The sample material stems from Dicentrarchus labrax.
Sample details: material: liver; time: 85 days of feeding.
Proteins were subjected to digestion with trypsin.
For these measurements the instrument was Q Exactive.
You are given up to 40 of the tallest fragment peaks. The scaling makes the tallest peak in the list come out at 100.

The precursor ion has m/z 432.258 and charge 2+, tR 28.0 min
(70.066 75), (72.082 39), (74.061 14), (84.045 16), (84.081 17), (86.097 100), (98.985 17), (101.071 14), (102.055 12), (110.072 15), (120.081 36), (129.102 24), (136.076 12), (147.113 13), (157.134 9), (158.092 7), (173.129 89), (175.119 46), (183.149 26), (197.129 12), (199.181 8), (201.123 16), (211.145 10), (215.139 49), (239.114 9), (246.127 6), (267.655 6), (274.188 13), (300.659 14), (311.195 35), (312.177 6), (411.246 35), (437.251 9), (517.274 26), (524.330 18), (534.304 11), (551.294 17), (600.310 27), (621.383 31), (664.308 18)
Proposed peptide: EIPIVHR
Estimated confidence: probable, 85%
Runners-up: ELPLVHR [outside chance, 10%]
The I/L forms fit the peaks equally well.
Molecular formula: C39H66N12O10 | Monoisotopic mass: 862.5025 Da | Share of listed intensity explained: 54% | Measured neutral mass: 862.501 Da
Ion assignments, taking the likeliest candidate: 70.066 = P immonium, 72.082 = V immonium, 84.045 = E-H2O immonium, 86.097 = L/I immonium, 102.055 = a1, 110.072 = H immonium, 158.092 = y1-NH3, 175.119 = y1, 183.149 = int IP-CO, 211.145 = int IP, 215.139 = a2, 311.195 = y5++, 312.177 = y2, 411.246 = y3, 524.330 = y4, 621.383 = y5